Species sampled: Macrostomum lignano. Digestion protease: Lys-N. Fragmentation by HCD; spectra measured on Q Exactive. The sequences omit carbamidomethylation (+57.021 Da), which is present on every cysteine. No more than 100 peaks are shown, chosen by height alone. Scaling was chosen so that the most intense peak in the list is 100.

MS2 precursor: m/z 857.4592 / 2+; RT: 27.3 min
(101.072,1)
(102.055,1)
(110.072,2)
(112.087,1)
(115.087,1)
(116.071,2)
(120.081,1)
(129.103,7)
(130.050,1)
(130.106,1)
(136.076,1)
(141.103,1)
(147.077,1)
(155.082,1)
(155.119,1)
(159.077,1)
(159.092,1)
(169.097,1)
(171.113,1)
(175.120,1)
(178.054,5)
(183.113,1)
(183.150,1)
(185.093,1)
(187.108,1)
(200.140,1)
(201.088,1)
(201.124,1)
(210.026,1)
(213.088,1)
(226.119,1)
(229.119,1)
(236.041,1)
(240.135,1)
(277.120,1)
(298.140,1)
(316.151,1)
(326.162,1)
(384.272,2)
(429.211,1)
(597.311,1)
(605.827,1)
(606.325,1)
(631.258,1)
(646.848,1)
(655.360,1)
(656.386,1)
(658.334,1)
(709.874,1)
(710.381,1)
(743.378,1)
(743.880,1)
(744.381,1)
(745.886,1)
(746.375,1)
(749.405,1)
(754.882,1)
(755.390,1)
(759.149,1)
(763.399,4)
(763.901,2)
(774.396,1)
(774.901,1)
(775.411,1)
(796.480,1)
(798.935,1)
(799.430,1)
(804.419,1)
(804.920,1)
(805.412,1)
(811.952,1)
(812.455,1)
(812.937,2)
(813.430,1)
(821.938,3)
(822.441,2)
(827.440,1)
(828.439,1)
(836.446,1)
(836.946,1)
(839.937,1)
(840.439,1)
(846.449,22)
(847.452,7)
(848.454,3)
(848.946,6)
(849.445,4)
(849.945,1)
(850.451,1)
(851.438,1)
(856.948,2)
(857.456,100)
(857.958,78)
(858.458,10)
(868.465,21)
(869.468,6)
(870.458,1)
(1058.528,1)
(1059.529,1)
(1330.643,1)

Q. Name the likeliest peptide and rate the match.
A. KVRASNPDWRVSEVA 99%

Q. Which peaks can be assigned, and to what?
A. y7 = 846.449, y9 = 1058.528, y12 = 1330.643, b3 = 384.272, b6 = 656.386, b8 = 868.465, b10++ = 605.827, b11++ = 655.360, b13++ = 763.399, b14++ = 812.937, y2-H2O = 171.113, y7-H2O = 828.439, b8-NH3 = 851.438, b10-NH3++ = 597.311, b11-NH3++ = 646.848, b13-NH3++ = 754.882, b14-NH3++ = 804.419, prec-NH3++ = 848.946, prec++ = 857.456, int. AS = 159.077, int. VS-H2O = 169.097, int. PD-CO = 185.093, int. VS = 187.108, int. EV-CO = 201.124, int. PD = 213.088, int. EV = 229.119, int. VSE-H2O = 298.140, int. VSE = 316.151, E immonium = 102.055, R-NH3 immonium = 112.087, W immonium = 159.092, b10++ iso1 = 606.325, b13++ iso1 = 763.901, b14-NH3++ iso1 = 804.920, y7 iso1 = 847.452, y7 iso2 = 848.454, prec-NH3++ iso1 = 849.445, prec-NH3++ iso2 = 849.945, prec-NH3++ iso3 = 850.451, prec++ iso1 = 857.958, prec++ iso2 = 858.458, b8 iso1 = 869.468, y9 iso1 = 1059.529

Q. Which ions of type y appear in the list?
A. y7, y9 and y12.

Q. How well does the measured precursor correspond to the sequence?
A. Calculation gives m/z 857.4552, hence an error of +4.7 ppm.